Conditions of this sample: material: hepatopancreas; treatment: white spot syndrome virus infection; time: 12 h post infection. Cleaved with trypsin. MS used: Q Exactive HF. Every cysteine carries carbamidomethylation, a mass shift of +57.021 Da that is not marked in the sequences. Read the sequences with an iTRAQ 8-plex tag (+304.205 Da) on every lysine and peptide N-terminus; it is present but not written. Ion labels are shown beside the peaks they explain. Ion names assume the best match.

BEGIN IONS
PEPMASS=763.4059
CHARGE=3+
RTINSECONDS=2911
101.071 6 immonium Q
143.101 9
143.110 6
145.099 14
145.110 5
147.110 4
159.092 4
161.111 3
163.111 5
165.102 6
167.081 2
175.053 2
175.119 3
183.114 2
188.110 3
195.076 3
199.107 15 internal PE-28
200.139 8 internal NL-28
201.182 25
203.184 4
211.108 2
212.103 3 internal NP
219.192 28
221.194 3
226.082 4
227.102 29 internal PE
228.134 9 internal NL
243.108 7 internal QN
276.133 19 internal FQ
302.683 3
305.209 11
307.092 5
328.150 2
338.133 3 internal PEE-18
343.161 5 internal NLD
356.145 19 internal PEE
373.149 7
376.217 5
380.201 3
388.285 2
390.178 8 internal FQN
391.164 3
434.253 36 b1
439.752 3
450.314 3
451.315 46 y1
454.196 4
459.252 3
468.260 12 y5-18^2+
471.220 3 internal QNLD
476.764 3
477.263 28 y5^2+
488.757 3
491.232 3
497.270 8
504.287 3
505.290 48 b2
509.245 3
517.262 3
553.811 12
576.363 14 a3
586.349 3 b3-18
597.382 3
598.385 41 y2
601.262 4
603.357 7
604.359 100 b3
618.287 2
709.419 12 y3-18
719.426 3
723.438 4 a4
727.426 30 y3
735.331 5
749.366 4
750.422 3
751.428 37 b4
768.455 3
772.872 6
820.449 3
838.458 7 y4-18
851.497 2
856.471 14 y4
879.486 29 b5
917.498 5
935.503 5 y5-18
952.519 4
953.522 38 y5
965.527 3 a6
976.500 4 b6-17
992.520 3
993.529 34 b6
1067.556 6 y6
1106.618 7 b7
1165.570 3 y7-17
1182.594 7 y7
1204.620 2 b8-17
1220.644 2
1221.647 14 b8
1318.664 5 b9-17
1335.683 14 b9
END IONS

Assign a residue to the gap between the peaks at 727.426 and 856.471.
Gap of 129.045 observed, consistent with residue mass 129.043 for glutamate (E).

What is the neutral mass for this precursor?
In daltons, 2287.196, from (m/z − 1.00728) × 3.

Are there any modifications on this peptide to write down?
The answer is no.

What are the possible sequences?
EAVFQNLDNPEEFK
Reliability: 0.99

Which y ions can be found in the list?
y1, y2, y3, y4, y5, y6 and y7.

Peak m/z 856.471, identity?
At m/z 856.471: y4, corresponding to the last 4 residues (EEFK), charge 1+.